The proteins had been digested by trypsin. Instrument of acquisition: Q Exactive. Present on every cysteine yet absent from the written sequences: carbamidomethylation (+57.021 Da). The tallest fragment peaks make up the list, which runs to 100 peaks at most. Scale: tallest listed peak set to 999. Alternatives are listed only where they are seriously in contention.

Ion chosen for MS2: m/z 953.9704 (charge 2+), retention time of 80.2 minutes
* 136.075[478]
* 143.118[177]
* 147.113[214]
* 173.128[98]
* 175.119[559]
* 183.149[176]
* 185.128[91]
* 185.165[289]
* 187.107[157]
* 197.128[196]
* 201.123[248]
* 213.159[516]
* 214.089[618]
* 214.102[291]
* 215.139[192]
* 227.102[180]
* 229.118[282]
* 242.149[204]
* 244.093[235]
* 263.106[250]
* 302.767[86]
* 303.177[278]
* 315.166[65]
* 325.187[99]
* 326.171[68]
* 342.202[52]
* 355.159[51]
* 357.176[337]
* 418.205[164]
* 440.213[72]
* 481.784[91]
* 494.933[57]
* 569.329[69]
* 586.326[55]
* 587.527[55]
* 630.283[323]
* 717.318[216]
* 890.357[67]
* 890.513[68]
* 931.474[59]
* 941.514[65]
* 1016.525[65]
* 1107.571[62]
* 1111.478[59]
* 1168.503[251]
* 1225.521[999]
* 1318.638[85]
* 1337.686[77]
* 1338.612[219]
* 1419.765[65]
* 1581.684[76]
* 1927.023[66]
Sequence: LVIDQIGGGFW[Trp->Kynurenin]SPDDAGR (highly likely, 90%)
Modifications: oxidation to kynurenine on W11
Elemental formula: C84H127N23O28
Precursor mass error: +2.2 ppm
Share of listed intensity explained: 55%
Measured neutral mass: 1905.926 Da
Residues the ladder does not order: L1-V2, D4-Q5, G9-W11, P13-D14, A16-G17
Marked peaks: 175.12 = y1 +R, 303.18 = y3 +AG, 418.21 = y4 +D, 630.28 = y6 +PD, 717.32 = y7 +S, 1111.48 = y10 +GFW[Trp->Kynurenin], 1168.50 = y11 +G, 1225.52 = y12 +G, 1338.61 = y13 +I, 1581.68 = y15 +DQ, 213.16 = b2 +LV, 569.33 = b5 +IDQ, 890.36 = y8-NH3, 185.17 = a2, 201.12 = internal-ID-CO, 229.12 = internal-ID, 242.15 = internal-QI, 244.09 = internal-DQ, 357.18 = internal-IDQ